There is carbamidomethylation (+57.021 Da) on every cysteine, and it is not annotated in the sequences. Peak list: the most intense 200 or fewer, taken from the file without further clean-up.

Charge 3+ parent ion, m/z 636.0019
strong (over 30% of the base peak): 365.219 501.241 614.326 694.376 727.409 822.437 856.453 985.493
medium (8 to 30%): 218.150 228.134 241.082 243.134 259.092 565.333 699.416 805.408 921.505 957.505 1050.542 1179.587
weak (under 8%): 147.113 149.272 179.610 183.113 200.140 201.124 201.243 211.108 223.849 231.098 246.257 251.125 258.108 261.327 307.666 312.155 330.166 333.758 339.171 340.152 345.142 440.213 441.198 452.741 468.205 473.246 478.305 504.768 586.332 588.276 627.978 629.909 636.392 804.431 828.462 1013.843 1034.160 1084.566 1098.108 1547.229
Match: RTNELLEEVQESLFAK (confident, 99%)
Mods: none; Formula: C83H136N22O29; Matched intensity: 93%; Bonds covered: 12 of 15; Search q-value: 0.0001; Protein match: Proline--tRNA ligase (proS, A0A060HMU1); Taxon: Nitrososphaera viennensis; Observed mass: 1904.984 Da; Order not shown by the fragments: R1-E4
Ions assigned:
| m/z | ion |
|---|---|
| 985.49 | b(8) |
| 614.33 | b(5) |
| 727.41 | b(6) |
| 856.45 | b(7) |
| 822.44 | y(7) |
| 501.24 | b(4) |
| 694.38 | y(6) |
| 365.22 | y(3) |
| 805.41 | y(7)-NH3 |
| 565.33 | y(5) |
| 259.09 | int(EE) |
| 218.15 | y(2) |
| 699.42 | a(6) |
| 241.08 | int(EE-H2O) |
| 1050.54 | y(9) |
| 243.13 | int(EL) |
| 921.51 | y(8) |
| 1179.59 | y(10) |
| 957.51 | a(8) |
| 228.13 | int(VQ) |
| 828.46 | a(7) |
| 478.31 | y(4) |
| 147.11 | y(1) |
| 804.43 | y(7)-H2O |
| 201.12 | y(2)-NH3 |
| 258.11 | int(QE) |
| 312.16 | int(ESL-H2O) |
| 1084.57 | b(9) |
| 345.14 | int(TNE) |
| 251.13 | b(4) 2+ |
| 231.10 | int(EE-CO) |
| 473.25 | a(4) |
| 307.67 | b(5) 2+ |
| 586.33 | a(5) |
| 452.74 | y(8)-NH3 2+ |
| 330.17 | int(ESL) |
| 183.11 | y(3) 2+ |
| 200.14 | y(2)-H2O |

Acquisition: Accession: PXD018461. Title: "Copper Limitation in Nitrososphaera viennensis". Origin (species): Nitrososphaera viennensis EN76. Sample details: strain: EN76; material: cells; treatment: copper limitation (TETA chelator); time: 13 days; extract: TRIzol protein extract. The enzyme used for digestion was trypsin. Instrument = Q Exactive Plus. The software merged each recognised isotope cluster into one peak at charge 1.